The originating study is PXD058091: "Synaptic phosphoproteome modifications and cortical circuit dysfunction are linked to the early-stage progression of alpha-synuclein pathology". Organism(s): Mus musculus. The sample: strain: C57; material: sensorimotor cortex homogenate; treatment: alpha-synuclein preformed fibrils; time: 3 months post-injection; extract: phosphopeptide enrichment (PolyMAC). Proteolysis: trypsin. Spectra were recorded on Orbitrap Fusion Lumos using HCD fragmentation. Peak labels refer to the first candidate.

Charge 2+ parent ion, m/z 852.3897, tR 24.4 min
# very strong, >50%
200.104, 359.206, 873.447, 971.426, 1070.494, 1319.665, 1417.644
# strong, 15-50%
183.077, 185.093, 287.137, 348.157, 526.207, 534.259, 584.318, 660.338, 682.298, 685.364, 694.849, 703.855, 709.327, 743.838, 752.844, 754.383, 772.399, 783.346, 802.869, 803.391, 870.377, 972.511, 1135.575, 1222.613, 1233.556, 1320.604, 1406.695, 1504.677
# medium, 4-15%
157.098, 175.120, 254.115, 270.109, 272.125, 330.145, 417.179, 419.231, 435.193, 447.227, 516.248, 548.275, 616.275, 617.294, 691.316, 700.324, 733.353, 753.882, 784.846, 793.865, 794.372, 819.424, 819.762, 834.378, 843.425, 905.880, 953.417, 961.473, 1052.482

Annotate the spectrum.
ion	m/z
y1 +R	175.120
y3 +PS	359.206
y4 +S(ph)	526.207
y6 +GV	682.298
y7 +T	783.346
y8 +S	870.377
y9 +T	971.426
y10 +V	1070.494
y11 +Y	1233.556
y13 +PS	1417.644
y13 2+	709.327
y14 +S	1504.677
y14 2+	752.844
b2 +AQ	200.104
b3 +S	287.137
b7	733.353
y6-H3PO4	584.318
y7-H3PO4	685.364
y8-H3PO4	772.399
y9-H3PO4	873.447
y9-H2O	953.417
y10-H3PO4	972.511
y10-H2O	1052.482
y11-H3PO4	1135.575
y12-H3PO4	1222.613
y13-H3PO4	1319.665
y13-H3PO4 2+	660.338
y13-H2O 2+	700.324
y14-H3PO4	1406.695
y14-H3PO4 2+	703.855
y14-H2O 2+	743.838
b2-NH3	183.077
b3-NH3	270.109
b6-H2O	616.275
GV internal	157.098
SP internal	185.093
SPS-H2O internal	254.115
SPS internal	272.125
PSY-H2O internal	330.145
PSY internal	348.157
SPSY internal	435.193
PSYV internal	447.227
PSYVT internal	548.275

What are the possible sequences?
AQSPSYVTSTGVS(ph)PSR, 0.99

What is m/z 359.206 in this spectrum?
Peak m/z 359.206 -> y3: the last 3 residues (PSR), charge 1+.